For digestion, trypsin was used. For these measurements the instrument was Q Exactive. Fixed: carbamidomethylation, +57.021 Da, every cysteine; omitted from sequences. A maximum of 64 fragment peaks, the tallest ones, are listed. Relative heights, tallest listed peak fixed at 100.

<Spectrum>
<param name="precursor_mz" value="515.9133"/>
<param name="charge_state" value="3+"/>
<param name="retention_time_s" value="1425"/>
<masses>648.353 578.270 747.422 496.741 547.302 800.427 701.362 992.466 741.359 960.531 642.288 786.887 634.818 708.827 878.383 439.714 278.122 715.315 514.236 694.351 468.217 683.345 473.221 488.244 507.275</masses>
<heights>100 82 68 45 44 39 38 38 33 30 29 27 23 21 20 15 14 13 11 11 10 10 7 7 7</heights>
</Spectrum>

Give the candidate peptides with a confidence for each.
NYIYGGHVSNYMK
Est. probability: 0.99

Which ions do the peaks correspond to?
- y7^2, 439.714
- y8^2, 468.217
- y9^2, 496.741
- y10^2, 578.270
- y11^2, 634.818
- y5, 642.288
- y6, 741.359
- y9, 992.466
Probably mixed in: TKGNSVGGVVTCIVR, charge 3, m/z 516.29; its peaks: y4 547.302, y5 648.353, b8 701.362, y6 747.422, b9 800.427, y9 960.531